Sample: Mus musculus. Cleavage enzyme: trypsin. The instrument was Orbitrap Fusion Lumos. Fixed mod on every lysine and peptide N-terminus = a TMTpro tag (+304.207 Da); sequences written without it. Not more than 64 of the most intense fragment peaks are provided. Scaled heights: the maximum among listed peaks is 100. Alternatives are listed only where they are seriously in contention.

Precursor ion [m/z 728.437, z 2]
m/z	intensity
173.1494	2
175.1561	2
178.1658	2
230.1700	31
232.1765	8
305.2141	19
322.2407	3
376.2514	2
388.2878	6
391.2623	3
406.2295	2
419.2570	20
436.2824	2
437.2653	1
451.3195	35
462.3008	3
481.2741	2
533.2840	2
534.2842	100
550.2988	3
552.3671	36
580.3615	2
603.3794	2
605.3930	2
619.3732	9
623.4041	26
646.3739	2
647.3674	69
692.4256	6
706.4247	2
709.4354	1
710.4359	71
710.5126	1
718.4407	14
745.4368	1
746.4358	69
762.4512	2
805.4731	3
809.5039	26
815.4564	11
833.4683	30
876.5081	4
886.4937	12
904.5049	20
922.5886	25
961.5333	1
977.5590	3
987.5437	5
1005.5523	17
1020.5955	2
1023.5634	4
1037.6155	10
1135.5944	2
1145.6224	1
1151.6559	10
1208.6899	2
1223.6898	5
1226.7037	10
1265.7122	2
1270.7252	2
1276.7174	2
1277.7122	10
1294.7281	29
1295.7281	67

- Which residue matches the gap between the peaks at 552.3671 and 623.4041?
  The interval measures 71.0370 and matches alanine (A), residue mass 71.0371.

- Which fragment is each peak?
  y1 at 451.3195, y2 at 552.3671, y3 at 623.4041, y4 at 710.4359, y5 at 809.5039, y6 at 922.5886, y7 at 1037.6155, b1 at 419.2570, b2 at 534.2842, b3 at 647.3674, b4 at 746.4358, b5 at 833.4683, b6 at 904.5049, b7 at 1005.5523, y3-18 at 605.3930, y4-18 at 692.4256, y7-17 at 1020.5955, b5-18 at 815.4564, b6-18 at 886.4937, b7-18 at 987.5437, a1 at 391.2623, a3 at 619.3732, a4 at 718.4407, a5 at 805.4731, a6 at 876.5081, a7 at 977.5590, intact tag at 305.2141

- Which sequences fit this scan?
  * NDLVSATK: near certain

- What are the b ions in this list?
  b1, b2, b3, b4, b5, b6 and b7.

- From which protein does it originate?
  Inter-alpha-trypsin inhibitor heavy chain H2 (Itih2, Q61703), residues 360 to 367.